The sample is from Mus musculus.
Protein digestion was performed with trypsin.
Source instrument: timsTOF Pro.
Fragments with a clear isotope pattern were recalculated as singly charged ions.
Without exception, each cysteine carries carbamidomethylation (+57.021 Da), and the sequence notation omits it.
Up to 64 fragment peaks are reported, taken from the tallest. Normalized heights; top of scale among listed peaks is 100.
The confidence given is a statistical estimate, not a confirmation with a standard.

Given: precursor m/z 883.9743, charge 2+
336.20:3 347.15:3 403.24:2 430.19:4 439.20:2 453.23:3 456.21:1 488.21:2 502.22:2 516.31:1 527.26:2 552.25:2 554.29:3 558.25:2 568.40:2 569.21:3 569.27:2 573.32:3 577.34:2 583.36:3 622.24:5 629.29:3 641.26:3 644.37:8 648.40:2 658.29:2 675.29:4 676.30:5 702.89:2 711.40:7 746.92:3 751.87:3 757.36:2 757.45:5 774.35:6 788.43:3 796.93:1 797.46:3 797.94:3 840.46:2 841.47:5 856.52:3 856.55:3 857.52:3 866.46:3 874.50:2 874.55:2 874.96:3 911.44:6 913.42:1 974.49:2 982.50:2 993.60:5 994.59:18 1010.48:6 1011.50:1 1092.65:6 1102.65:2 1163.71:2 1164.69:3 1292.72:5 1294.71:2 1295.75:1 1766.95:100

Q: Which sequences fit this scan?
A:
1. SSTAQEAVHVIAGLLDR 99%

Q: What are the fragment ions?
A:
m/z 347.15: b4
m/z 430.19: int TAQE
m/z 516.31: y4
m/z 644.37: y6
m/z 675.29: b7
m/z 757.45: y7
m/z 774.35: b8
m/z 788.43: y15-NH3++
m/z 796.93: y15++
m/z 840.46: y16++
m/z 856.52: y8
m/z 857.52: y8 isotope
m/z 874.96: prec-H2O++
m/z 1010.48: b10
m/z 1092.65: y10
m/z 1292.72: y12

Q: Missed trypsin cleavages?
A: None present.